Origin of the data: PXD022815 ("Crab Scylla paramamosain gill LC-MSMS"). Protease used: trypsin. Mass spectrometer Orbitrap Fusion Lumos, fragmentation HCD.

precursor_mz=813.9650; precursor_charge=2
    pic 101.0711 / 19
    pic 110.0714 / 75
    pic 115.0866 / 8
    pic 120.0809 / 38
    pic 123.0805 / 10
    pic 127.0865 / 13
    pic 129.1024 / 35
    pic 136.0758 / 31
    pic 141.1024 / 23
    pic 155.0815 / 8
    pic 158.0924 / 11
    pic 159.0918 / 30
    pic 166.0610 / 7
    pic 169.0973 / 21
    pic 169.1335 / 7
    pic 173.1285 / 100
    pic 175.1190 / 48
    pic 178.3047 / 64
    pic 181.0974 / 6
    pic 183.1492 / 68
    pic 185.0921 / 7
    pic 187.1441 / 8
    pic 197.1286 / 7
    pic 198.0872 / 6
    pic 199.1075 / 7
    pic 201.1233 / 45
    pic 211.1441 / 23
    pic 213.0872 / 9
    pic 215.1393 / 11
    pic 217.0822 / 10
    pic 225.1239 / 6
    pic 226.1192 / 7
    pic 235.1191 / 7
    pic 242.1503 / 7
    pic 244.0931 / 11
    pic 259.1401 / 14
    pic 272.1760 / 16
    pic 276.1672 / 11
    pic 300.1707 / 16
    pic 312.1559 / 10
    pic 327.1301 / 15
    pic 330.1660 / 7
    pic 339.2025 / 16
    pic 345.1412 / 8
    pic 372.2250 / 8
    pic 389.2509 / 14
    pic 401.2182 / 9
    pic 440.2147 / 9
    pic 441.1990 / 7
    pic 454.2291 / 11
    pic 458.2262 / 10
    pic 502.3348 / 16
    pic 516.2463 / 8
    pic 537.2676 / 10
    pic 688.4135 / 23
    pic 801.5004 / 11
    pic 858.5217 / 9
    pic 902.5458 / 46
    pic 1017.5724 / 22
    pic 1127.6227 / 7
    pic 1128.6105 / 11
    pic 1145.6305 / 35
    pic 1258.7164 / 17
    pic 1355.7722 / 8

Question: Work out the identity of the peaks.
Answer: 101.0711: imm. Q; 158.0924: y1-NH3; 159.0918: imm. W; 173.1285: a2; 175.1190: y1; 201.1233: b2; 259.1401: y2-NH3; 276.1672: y2; 312.1559: DTL-H2O internal; 327.1301: QDT-H2O internal; 330.1660: DTL internal; 339.2025: PIQ internal; 345.1412: QDT internal; 372.2250: y3-NH3; 389.2509: y3; 401.2182: TLW internal; 454.2291: PIQD internal; 458.2262: IQDT internal; 502.3348: y4; 516.2463: DTLW internal; 688.4135: y5; 801.5004: y6; 902.5458: y7; 1017.5724: y8; 1127.6227: y9-H2O; 1128.6105: y9-NH3; 1145.6305: y9; 1258.7164: y10; 1355.7722: y11

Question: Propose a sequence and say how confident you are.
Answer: TVAPIQDTLWILTR (prob. 0.99)

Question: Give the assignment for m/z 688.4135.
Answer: The signal at m/z 688.4135 is annotated y5: the last 5 residues (WILTR), charge 1+.

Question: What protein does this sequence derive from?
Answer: Clotting protein (A0A3G1VUM8), residues 230 to 243; the same sequence is also encoded elsewhere (other genes: 1).

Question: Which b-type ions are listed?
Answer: b2.

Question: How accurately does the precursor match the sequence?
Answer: Calculated m/z: 813.9643; error: +0.8 ppm.